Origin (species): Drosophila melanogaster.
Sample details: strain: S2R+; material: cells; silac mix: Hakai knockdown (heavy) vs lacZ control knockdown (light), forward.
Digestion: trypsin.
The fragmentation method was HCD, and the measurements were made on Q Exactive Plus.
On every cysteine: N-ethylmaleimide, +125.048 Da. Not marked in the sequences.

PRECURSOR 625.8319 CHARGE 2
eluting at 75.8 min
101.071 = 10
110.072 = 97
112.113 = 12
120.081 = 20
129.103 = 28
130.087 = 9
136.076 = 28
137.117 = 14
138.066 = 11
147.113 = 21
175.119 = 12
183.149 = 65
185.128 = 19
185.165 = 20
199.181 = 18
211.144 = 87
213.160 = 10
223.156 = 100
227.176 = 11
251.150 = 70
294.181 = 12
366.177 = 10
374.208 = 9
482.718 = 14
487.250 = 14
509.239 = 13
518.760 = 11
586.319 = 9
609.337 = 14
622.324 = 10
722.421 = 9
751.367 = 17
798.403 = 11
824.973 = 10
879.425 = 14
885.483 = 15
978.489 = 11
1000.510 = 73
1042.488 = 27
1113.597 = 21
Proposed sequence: HIDYILAYSR 0.99
Modifications: none | Calculated monoisotopic mass: 1249.6455 Da | Precursor error: +3.0 ppm | Explained intensity: 50% | Bonds covered: 6 of 9 | Order not fixed by the main ion series: L6-S9
Peak annotations:
223.156 a(2)
110.072 imm. H
1000.510 y(8)
251.150 b(2)
136.076 imm. Y
1113.597 y(9)
185.128 LA internal
199.181 IL-CO internal
885.483 y(7)
609.337 y(5)
175.119 y(1)
227.176 IL internal
366.177 b(3)
722.421 y(6)